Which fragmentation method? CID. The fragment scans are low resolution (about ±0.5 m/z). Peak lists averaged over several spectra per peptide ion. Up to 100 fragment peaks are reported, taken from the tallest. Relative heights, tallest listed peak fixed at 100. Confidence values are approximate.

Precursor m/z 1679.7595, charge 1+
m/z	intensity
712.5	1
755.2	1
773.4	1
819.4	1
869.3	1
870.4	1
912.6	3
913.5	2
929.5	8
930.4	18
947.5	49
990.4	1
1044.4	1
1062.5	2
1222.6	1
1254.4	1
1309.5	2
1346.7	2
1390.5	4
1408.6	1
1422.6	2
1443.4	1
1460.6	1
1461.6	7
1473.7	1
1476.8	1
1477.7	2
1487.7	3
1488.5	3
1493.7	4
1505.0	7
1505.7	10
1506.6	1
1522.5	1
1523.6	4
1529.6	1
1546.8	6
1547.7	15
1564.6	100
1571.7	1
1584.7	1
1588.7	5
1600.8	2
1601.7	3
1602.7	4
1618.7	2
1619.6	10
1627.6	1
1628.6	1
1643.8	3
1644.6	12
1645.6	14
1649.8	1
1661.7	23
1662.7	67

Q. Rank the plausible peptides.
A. DAALSC(+57.02)DQFFVNHR, 99%

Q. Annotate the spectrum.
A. 947.5 is y7, 1062.5 is y8 +D, 1309.5 is y10 +SC(+57.02), 1493.7 is y12 +AL, 1564.6 is y13 +A, 1505.7 is b13, 929.5 is y7-H2O, 930.4 is y7-NH3, 1547.7 is y13-NH3, 1487.7 is b13-H2O, 1661.7 is prec-H2O, 1662.7 is prec-NH3, 1506.6 is b13 isotope

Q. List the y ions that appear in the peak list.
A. y7, y8, y10, y12 and y13.

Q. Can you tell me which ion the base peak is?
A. It is y13 at m/z 1564.6: the last 13 residues (AALSCDQFFVNHR), charge 1+.